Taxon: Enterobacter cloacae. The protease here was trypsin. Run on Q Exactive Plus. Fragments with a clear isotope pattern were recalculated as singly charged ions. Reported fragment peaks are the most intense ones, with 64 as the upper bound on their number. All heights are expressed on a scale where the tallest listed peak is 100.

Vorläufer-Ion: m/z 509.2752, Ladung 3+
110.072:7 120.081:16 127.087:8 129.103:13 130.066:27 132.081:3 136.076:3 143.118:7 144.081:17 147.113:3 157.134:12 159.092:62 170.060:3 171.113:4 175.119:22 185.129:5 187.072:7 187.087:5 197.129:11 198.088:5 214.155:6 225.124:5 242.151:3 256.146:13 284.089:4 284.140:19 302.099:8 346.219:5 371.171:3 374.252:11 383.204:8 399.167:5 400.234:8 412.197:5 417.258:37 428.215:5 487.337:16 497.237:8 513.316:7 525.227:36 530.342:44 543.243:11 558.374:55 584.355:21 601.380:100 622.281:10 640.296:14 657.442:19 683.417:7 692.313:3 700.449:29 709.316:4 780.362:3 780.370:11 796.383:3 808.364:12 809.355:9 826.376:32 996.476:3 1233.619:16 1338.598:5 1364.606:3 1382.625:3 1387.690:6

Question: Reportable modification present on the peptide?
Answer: Yes, the following: carbamylation on K12.

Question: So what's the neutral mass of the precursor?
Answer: 1524.804 Da, the result of (m/z minus 1.00728) times 3.

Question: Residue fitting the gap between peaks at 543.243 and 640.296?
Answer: That is a gap of 97.053, so it matches proline (P) (residue mass 97.053).

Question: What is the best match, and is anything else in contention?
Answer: QLGEDPWVAIAK[+43.0058]R, probability 90%

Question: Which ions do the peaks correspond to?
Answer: int. LG-CO at 143.118; int. AI-CO at 157.134; imm. W at 159.092; int. LG at 171.113; y1 at 175.119; int. AI at 185.129; int. GE at 187.072; a2 at 214.155; b2-NH3 at 225.124; b2 at 242.151; int. PW-CO at 256.146; int. GED-H2O at 284.089; int. PW at 284.140; int. GED at 302.099; y2 at 346.219; int. DPW at 399.167; y3-NH3 at 400.234; y3 at 417.258; b4 at 428.215; y4-NH3 at 513.316; b5-H2O at 525.227; y4 at 530.342; b5 at 543.243; y5-NH3 at 584.355; y5 at 601.380; b6-H2O at 622.281; b6 at 640.296; y6-NH3 at 683.417; y6 at 700.449; b7-H2O at 808.364; b7-NH3 at 809.355; b7 at 826.376; b9 at 996.476

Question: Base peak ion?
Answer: At m/z 601.380 the ion is y5, which denotes the last 5 residues (AIAKR), charge 1+.

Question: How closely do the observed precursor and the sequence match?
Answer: Using the theoretical m/z of 509.2756, one obtains an error of -0.7 ppm.

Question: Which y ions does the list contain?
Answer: y1, y2, y3, y4, y5 and y6.